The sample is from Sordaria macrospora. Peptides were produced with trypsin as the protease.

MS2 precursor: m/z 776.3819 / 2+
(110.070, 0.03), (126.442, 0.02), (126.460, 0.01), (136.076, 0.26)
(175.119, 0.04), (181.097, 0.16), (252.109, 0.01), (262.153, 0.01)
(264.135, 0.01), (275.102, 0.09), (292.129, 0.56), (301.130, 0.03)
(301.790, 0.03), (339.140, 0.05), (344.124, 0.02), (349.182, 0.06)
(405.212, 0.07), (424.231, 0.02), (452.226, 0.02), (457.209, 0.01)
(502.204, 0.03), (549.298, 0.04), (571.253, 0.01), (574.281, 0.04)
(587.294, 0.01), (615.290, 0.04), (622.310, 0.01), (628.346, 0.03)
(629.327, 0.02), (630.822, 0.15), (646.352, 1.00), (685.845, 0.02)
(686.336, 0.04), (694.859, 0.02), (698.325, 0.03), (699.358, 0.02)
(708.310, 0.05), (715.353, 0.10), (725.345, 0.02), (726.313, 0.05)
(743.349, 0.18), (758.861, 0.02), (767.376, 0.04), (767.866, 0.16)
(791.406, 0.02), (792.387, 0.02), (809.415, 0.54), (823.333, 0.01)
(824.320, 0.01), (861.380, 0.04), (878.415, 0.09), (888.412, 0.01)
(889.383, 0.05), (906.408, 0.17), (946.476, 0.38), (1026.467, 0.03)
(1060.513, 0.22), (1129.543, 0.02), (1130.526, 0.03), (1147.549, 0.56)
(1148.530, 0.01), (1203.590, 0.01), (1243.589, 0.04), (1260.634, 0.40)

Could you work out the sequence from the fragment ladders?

The precursor sits at m/z 776.3819 with charge 2+, so the neutral mass is 1550.749 Da.

From the C-terminus, the y series, with water plus one proton (19.018) as its origin:
y1 175.119: +156.101 = R
y2 262.153: +87.034 = S
y3 349.182: +87.029 = S
y5 549.298: +200.116 = a gap, perhaps L/I + S, or T + V
y6 646.352: +97.054 = P
y7 809.415: +163.063 = Y
y8 946.476: +137.061 = H
y9 1060.513: +114.037 = N
y10 1147.549: +87.036 = S
y11 1260.634: +113.085 = L/I
Subtracting the last y ion from MH+: 291.12 = a gap, perhaps Q + Y

b ladder as read from the N-terminus, with a proton (1.007) as the base:
b2 292.129: +291.122 = a gap, perhaps Q + Y
b3 405.212: +113.083 = L/I
b ion 743.349: +338.137 = a gap of unknown composition
b ion 906.408: +163.059 = Y
b ion 1203.590: +297.182 = a gap of unknown composition
From the last b ion to the whole peptide (MH+, less water): 330.16 = a gap of unknown composition

Partial sequence: [291.122 Da]LSNHYP[200.116 Da]SSR. Each L may be isoleucine.

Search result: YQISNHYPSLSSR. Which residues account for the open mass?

YQ accounts for the 291.122 gap (calc. 291.122).
SL accounts for the 200.116 gap (calc. 200.116).
The peptide's calculated mass is 1550.748 Da.

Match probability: 99%
Ion assignments:
m/z 175.119: y1
m/z 262.153: y2
m/z 349.182: y3
m/z 549.298: y5
m/z 646.352: y6
m/z 809.415: y7
m/z 946.476: y8
m/z 1060.513: y9
m/z 1147.549: y10
m/z 574.281: y10^2+
m/z 1260.634: y11
m/z 630.822: y11^2+
m/z 694.859: y12^2+
m/z 292.129: b2
m/z 405.212: b3
m/z 743.349: b6
m/z 906.408: b7
m/z 1203.590: b10
m/z 628.346: y6-H2O
m/z 629.327: y6-NH3
m/z 791.406: y7-H2O
m/z 792.387: y7-NH3
m/z 1129.543: y10-H2O
m/z 1130.526: y10-NH3
m/z 622.310: y11-NH3^2+
m/z 685.845: y12-H2O^2+
m/z 686.336: y12-NH3^2+
m/z 275.102: b2-NH3
m/z 725.345: b6-H2O
m/z 726.313: b6-NH3
m/z 888.412: b7-H2O
m/z 889.383: b7-NH3
m/z 264.135: a2
m/z 715.353: a6
m/z 878.415: a7
m/z 767.376: prec-H2O^2+
m/z 767.866: prec-NH3^2+
m/z 252.109: int. NH
m/z 301.130: int. HY
m/z 339.140: int. SNH
m/z 452.226: int. ISNH
m/z 502.204: int. SNHY
m/z 110.070: imm. H
m/z 136.076: imm. Y